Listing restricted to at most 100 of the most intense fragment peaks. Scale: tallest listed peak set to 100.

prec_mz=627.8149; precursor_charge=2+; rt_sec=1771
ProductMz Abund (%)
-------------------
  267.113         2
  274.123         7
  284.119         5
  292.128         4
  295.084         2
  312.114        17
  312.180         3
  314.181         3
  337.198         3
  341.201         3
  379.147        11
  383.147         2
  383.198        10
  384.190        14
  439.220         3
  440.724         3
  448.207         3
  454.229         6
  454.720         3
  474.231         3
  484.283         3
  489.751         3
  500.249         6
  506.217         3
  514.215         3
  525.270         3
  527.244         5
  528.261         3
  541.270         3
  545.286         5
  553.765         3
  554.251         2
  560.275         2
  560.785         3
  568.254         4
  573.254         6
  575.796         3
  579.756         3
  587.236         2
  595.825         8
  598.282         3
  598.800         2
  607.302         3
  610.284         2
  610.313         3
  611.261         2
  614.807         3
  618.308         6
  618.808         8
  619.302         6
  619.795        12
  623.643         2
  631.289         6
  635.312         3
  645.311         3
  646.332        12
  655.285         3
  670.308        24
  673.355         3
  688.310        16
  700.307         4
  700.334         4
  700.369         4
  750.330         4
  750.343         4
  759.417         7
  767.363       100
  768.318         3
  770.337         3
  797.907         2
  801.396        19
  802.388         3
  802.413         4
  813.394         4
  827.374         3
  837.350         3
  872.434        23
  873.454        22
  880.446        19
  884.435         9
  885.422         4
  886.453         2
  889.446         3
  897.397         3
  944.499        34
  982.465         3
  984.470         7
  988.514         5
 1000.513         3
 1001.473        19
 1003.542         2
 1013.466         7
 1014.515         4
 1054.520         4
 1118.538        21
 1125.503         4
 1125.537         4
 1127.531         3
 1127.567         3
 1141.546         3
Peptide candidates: {"GVPEASGPQNNGK": "90%"}
Mods: none | Formula: C51H83N17O20 | Precursor mass error: +12.1 ppm | Matched intensity: 14% | Bonds covered: 6 of 12 | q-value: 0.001 | Neutral mass: 1253.615 Da | Residues whose order the peaks leave open: G1-P3, Q9-K13
Fragment matches: 383.198 is b4 | 454.229 is b5 | 541.270 is b6 | 560.275 is y5 | 598.282 is b7 | 618.808 is parent-H2O^2+ | 619.302 is parent-NH3^2+ | 801.396 is y8 | 872.434 is y9 | 1001.473 is y10

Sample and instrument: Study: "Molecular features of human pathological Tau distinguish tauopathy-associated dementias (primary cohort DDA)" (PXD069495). This one is from Homo sapiens. Sample details: material: cerebral cortex; clinical group: chronic traumatic encephalopathy; extract: sarkosyl-insoluble fraction. The sample was digested using trypsin. The spectra were recorded on timsTOF Pro.